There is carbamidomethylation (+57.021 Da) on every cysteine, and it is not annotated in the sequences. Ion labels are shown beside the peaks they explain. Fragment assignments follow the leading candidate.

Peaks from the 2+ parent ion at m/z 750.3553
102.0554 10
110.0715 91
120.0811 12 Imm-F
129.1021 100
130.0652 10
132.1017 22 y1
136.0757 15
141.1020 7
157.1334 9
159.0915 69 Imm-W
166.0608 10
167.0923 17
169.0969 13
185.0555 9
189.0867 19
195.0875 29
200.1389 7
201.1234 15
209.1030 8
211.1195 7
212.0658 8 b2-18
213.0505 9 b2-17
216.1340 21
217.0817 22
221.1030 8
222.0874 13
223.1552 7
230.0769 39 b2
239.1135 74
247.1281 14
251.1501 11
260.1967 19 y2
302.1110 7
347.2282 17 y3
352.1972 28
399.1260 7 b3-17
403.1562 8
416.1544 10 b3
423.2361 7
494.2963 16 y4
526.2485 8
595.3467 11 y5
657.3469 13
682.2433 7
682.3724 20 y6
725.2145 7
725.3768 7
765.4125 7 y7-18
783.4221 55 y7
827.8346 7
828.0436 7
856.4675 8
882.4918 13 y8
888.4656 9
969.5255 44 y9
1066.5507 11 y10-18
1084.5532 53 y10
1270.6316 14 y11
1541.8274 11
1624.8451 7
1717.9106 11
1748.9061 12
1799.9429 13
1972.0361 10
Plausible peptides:
1. DNWDSVTSTFSKL	0.99
Modifications: none; Chemical formula: C66H98N16O24; Precursor error: +1.4 ppm; Explained intensity: 38%; Cleavages seen: 11 of 12; Species: Homo sapiens; Neutral mass: 1498.696 Da

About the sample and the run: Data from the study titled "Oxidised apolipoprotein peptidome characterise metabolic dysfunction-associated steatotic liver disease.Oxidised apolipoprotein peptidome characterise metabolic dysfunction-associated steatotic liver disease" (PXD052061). The sample was prepared from Homo sapiens. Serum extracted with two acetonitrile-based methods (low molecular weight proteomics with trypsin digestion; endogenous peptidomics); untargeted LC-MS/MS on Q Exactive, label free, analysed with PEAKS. Sample conditions: material: serum. The peptides under study were measured in the absence of a protease digestion step. MS/MS acquired on Q Exactive.